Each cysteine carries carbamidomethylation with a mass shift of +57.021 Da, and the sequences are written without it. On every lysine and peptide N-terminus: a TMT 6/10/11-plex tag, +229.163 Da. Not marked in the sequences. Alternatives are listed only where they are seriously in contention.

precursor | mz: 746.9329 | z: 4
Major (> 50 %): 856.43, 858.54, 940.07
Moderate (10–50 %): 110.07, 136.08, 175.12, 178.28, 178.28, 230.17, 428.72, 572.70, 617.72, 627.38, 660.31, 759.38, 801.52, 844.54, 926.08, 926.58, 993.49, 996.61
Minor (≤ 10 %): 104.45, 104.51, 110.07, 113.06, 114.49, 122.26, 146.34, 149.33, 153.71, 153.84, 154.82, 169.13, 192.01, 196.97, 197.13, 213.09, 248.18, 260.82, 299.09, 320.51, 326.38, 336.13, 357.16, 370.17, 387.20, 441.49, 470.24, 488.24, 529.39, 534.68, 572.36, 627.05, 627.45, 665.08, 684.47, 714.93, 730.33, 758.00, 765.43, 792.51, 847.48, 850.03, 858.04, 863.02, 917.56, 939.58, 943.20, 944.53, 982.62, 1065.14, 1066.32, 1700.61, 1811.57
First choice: LKKPVNFSNYIHPVCLPDR [almost certain, 99%]
Mods: only the fixed ones; Chemical formula: C129[13C]12H225N32[15N]3O33S; Mass error: -0.4 ppm; Share of listed intensity explained: 68%; Backbone bonds with an ion: 13 of 18; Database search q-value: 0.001; Order taken from the database: L1-K3, P4-V5, C15-L16, P17-D18
Matched peaks:
110.07: immonium H
136.08: immonium Y
169.13: internal-PV-CO
175.12: y1
197.13: internal-PV
213.09: internal-PD
230.17: cleaved tag
357.16: internal-PVC
370.17: y3-NH3
387.20: y3
428.72: y7++
470.24: internal-PVCL
488.24: y8-H2O++
529.39: b3++
534.68: b8+++
572.70: b9+++
627.05: b10+++
627.38: b10+++ isotope
627.45: b5++
660.31: y5
684.47: b6++
758.00: b7++
759.38: y6
792.51: b8-H2O++
801.52: b8++
850.03: b9-NH3++
856.43: y7
858.54: b9++
940.07: b10++
993.49: y8
996.61: b11++
1065.14: b12++

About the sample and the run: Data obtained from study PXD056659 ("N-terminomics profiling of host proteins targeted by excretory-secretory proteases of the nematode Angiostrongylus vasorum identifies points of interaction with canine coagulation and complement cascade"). Species listed for the study: Canis lupus familiaris and Angiostrongylus vasorum. Experimental condition: material: serum; health: healthy; tmt channels: Angiostrongylus vasorum ESP-treated and PBS control, 5 dogs each; extract: post-polymer N-terminal peptides (TAILS). Enzyme: trypsin. Note that the data were acquired on Orbitrap Fusion Lumos with HCD fragmentation.